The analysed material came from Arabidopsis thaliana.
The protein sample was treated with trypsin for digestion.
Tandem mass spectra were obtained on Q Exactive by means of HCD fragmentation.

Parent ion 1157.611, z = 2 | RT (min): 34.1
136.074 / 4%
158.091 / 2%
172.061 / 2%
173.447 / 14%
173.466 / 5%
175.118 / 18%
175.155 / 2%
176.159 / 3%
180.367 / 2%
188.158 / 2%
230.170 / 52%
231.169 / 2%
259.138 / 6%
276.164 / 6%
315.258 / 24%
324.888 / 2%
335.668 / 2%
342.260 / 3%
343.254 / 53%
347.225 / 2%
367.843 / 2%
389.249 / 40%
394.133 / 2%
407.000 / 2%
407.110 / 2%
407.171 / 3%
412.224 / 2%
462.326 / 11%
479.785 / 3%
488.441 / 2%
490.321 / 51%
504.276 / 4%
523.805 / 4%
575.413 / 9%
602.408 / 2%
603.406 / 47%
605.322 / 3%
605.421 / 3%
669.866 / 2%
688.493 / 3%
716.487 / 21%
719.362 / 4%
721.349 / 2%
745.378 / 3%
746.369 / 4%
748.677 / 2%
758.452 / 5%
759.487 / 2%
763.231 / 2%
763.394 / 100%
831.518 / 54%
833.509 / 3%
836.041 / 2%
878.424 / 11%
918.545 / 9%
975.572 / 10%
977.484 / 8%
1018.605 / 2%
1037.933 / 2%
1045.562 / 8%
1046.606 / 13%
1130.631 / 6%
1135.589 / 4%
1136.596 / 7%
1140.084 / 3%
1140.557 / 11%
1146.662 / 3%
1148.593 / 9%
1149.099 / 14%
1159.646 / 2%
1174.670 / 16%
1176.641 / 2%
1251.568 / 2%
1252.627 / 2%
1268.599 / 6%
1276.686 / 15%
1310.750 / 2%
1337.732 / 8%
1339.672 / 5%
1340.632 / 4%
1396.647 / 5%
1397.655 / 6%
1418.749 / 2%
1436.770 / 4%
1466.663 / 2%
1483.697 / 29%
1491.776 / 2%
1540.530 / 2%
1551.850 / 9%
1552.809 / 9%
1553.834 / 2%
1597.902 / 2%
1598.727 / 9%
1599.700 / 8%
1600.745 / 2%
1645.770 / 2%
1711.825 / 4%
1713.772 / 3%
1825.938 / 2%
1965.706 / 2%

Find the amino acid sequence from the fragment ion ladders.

The precursor, m/z 1157.611 with charge state 2+, has neutral mass 2313.207 Da.

The y ions, taken from the C-terminus, build up from water plus a proton (19.018):
y1 175.118: +156.100 = R
y2 276.164: +101.046 = T
y3 389.249: +113.085 = L/I
y4 504.276: +115.027 = D
y5 605.322: +101.046 = T
y7 763.394: +158.072 = a gap consistent with A + S, or G + T
y8 878.424: +115.030 = D
y9 977.484: +99.060 = V
y10 1140.557: +163.073 = Y
y11 1268.599: +128.042 = Q
y? 1396.647: +128.048 = a gap consistent with Q, or A + G
y? 1483.697: +87.050 = S
y? 1598.727: +115.030 = D
y? 1711.825: +113.098 = L/I
Gap from the last y ion to MH+: 602.39 = an unresolved gap

b series, N-terminal residue first, counted from a proton (1.007):
b1 343.254: +342.247 = L/I with the terminal +229.16
b2 490.321: +147.067 = F
b3 603.406: +113.085 = L/I
b4 716.487: +113.081 = L/I
b5 831.518: +115.031 = D
b6 918.545: +87.027 = S
b7 975.572: +57.027 = G
b8 1046.606: +71.034 = A
b9 1174.670: +128.064 = Q
b10 1337.732: +163.062 = Y

Partial sequence: (+229.16)-LFLLDSGAQYVD[158.072]TDLTR. L stands for leucine or isoleucine, which have the same mass.

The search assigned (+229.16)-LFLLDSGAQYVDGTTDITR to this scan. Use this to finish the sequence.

The gap of 158.072 is GT, calculated 158.069.
Calculated mass 2313.206 Da; observed 2313.207 Da.

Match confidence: almost certain, 99%
Peaks accounted for: y1 175.118, y2 276.164, y3 389.249, y4 504.276, y5 605.322, y7 763.394, y8 878.424, y9 977.484, y10 1140.557, y11 1268.599, y12 1339.672, y13 1396.647, y14 1483.697, y15 1598.727, y16 1711.825, b1 343.254, b2 490.321, b3 603.406, b4 716.487, b5 831.518, b6 918.545, b7 975.572, b8 1046.606, b9 1174.670, b10 1337.732, b11 1436.770, b12 1551.850, y1-17 158.091, y2-17 259.138, y7-18 745.378, y7-17 746.369, y11-17 1251.568, y14-17 1466.663, a1 315.258, a2 462.326, a3 575.413, a4 688.493, a8 1018.605, a9 1146.662, precursor-18^2+ 1148.593, precursor-17^2+ 1149.099, Imm-Y 136.074, whole tag 230.170, y13 isotope 1397.655